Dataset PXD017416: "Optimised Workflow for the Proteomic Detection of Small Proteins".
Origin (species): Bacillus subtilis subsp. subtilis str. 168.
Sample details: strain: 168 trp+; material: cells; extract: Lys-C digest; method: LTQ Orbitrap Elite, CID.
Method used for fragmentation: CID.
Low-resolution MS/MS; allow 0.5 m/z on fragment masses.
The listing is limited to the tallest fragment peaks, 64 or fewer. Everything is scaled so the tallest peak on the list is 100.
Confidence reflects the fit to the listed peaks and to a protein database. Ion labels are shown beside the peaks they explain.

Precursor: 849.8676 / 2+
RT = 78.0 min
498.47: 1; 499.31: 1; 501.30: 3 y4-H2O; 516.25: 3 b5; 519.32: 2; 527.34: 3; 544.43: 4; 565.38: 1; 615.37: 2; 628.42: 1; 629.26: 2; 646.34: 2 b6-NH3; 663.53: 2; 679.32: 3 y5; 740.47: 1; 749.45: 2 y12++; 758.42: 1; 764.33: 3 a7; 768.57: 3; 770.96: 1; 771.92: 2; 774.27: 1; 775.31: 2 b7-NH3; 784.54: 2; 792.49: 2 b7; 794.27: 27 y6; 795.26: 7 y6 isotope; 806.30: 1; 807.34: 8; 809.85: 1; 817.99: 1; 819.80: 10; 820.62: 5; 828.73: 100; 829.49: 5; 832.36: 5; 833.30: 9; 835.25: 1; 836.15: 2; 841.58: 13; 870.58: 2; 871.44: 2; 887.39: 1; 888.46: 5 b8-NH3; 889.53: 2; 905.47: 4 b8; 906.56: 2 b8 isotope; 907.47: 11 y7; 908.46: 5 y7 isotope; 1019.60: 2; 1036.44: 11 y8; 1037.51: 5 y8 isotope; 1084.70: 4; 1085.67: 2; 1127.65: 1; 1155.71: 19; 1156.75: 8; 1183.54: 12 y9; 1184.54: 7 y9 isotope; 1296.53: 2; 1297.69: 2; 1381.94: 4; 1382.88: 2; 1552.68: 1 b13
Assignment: SNSNLFEIN(+0.98)C(+57.02)NEEK
ID confidence: probable
Other candidates: SNSNLFEINC(+57.02)N(+0.98)EEK (unlikely)
Modifications: deamidation on N9 and carbamidomethylation on C10
Calculated monoisotopic mass: 1697.7203 Da
Mass error: +0.2 ppm
Backbone bonds with an ion: 7 of 13
Source protein: Immunity protein WapI (wapI, Q07836)
Position in protein: 107-120
Protein's organism: Bacillus subtilis